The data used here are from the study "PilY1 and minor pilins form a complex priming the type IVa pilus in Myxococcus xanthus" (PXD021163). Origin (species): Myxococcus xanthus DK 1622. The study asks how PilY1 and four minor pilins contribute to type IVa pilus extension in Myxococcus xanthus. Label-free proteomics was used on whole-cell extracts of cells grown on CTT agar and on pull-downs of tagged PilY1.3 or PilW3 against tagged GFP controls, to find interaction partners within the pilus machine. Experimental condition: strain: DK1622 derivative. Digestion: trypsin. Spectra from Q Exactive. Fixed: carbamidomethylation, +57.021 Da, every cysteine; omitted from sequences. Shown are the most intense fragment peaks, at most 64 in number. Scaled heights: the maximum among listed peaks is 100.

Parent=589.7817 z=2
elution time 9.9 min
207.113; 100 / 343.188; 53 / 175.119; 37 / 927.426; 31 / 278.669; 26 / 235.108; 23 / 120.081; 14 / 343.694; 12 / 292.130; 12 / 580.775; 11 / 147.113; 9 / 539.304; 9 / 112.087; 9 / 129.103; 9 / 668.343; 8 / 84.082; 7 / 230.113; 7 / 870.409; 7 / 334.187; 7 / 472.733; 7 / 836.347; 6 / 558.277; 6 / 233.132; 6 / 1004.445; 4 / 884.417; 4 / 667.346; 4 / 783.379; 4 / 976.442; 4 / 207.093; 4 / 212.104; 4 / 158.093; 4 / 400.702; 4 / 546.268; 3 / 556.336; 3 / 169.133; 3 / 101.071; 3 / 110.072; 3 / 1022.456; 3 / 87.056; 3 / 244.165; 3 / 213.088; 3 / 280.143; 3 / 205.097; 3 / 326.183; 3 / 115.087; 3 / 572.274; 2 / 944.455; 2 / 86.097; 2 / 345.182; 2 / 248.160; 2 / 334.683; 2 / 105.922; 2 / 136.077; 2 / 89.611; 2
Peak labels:
m/z 175.119: y1 +R
m/z 556.336: y5
m/z 278.669: y5++
m/z 343.188: y6++ +E
m/z 400.702: y7++ +D
m/z 944.455: y9 +GS
m/z 472.733: y9++
m/z 546.268: y10++ +F
m/z 235.108: b2 +SF
m/z 292.130: b3 +G
m/z 836.347: b8
m/z 1004.445: b10 +PA
m/z 158.093: y1-NH3
m/z 326.183: y3-NH3
m/z 539.304: y5-NH3
m/z 668.343: y6-NH3
m/z 334.187: y6-H2O++
m/z 334.683: y6-NH3++
m/z 783.379: y7-NH3
m/z 870.409: y8-NH3
m/z 927.426: y9-NH3
m/z 207.113: a2
m/z 580.775: prec-H2O++
m/z 205.097: FG internal
m/z 112.087: imm. R-NH3
m/z 120.081: imm. F
Assignment: SFGSDEGRPAR, 99%
Bonds covered: 8 of 10
From protein: Pseudouridine synthase (rluB, Q1D5Q2)
Species: Myxococcus xanthus
Neutral mass: 1177.549 Da
Order taken from the database: G7-R8, P9-A10